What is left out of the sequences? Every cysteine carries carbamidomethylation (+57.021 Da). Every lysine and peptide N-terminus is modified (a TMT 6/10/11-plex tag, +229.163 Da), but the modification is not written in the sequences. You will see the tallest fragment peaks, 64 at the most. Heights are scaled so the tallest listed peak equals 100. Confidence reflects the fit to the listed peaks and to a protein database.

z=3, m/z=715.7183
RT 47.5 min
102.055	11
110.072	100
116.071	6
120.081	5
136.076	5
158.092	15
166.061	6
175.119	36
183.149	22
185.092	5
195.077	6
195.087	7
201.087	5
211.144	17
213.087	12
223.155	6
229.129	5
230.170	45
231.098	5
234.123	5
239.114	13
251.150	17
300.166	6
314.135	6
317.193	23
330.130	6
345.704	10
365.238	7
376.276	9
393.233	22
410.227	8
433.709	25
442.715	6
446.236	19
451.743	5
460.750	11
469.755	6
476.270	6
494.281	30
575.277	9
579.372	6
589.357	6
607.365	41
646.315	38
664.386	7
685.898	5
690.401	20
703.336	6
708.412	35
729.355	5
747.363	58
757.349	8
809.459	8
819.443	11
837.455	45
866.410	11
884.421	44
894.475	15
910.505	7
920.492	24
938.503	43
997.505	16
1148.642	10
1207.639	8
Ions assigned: Imm-E at 102.06; Imm-H at 110.07; Imm-Y at 136.08; y1-NH3 at 158.09; y1 at 175.12; internal PL-CO at 183.15; internal AQ[Deamidated] at 201.09; internal PL at 211.14; internal TE-H2O at 213.09; internal LH-CO at 223.16; y2-NH3 at 229.13; intact tag at 230.17; internal TE at 231.10; internal HT at 239.11; internal LH at 251.15; y3-NH3 at 300.17; y3 at 317.19; internal AQ[Deamidated]E at 330.13; a1 at 365.24; b1 at 393.23; y8-H2O 2+ at 433.71; y8 2+ at 442.72; y4 at 446.24; b2-H2O at 476.27; b2 at 494.28; y5 at 575.28; a3 at 579.37; b3-H2O at 589.36; b3 at 607.37; y6 at 646.32; b4-H2O at 690.40; b4 at 708.41; y7-H2O at 729.36; y7 at 747.36; a5 at 809.46; b5-H2O at 819.44; b5 at 837.46; y8-H2O at 866.41; y8 at 884.42; a6 at 910.51; b6-H2O at 920.49; b6 at 938.50; y9 at 997.51; b8 at 1148.64; y11 at 1207.64
Best match: YTLTETPLLHTAQ[Deamidated]EAAR [99%]
Mods: deamidation on Q13 | Calculated mass: 2144.1316 Da | Mass error: +0.7 ppm | Explained intensity: 87% | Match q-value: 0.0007 | Protein: Nebulin (Neb, A0A571BF58) | Precursor neutral mass: 2144.133 Da

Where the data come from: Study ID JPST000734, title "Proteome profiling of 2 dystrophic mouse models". Taxon: Mus musculus. The sample: strain: C57BL/6 background; material: tibialis anterior muscle; health: mixed: healthy and Duchenne muscular dystrophy models; multiplexed genotypes: wild type, mdx, mdx52 (3 mice each); fraction: IEF fraction 63. The proteins were cleaved with trypsin. Instrument: Q Exactive, HCD.